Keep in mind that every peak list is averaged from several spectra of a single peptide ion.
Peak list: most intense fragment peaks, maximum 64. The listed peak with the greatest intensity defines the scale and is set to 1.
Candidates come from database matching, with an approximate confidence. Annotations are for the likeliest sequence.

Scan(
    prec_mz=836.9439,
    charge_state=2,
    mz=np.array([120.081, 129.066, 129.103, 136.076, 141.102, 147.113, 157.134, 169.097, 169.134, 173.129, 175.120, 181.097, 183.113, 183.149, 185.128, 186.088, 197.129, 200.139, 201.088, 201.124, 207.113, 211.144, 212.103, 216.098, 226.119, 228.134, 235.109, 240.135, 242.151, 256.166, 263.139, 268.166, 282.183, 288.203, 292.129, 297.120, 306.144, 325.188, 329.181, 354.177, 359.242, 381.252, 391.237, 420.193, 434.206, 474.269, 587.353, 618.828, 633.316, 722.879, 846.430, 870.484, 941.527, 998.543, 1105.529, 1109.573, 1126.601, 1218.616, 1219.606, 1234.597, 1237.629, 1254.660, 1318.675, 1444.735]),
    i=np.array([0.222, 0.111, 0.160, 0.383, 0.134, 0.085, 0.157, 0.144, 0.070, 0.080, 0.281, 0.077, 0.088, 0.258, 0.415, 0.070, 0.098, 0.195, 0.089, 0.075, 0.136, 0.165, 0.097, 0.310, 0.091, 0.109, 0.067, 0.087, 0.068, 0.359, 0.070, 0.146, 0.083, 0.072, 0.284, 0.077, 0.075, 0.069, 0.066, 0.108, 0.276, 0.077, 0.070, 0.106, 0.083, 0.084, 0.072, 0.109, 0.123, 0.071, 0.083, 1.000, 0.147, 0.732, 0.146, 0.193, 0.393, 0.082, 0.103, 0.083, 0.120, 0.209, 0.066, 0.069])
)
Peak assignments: GA internal 129.066; immonium Y 136.076; AP-CO internal 141.102; a2 157.134; AP internal 169.097; y1 175.120; b2 185.128; QG internal 186.088; AY-CO internal 207.113; GAP internal 226.119; AY internal 235.109; b3 256.166; y2 288.203; YQ internal 292.129; AAY internal 306.144; QGAP internal 354.177; y3 359.242; YQQ internal 420.193; AAYQ internal 434.206; y4 474.269; y5 587.353; y11-H2O 2+ 618.828; y7 870.484; y8 941.527; y9 998.543; y10-NH3 1109.573; y10 1126.601; y11-NH3 1237.629; y11 1254.660
Top hit: IAAYQQGAPWLDALR (prob. 99%)
PTMs: none
Calculated monoisotopic mass: 1671.8733 Da
Cleavages seen: 12 of 14
From protein: Protein MalY (malY, P23256)
Protein positions: 278-292
Organism: Escherichia coli

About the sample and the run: Origin (species): Escherichia coli. The technique used to fragment the peptides was HCD.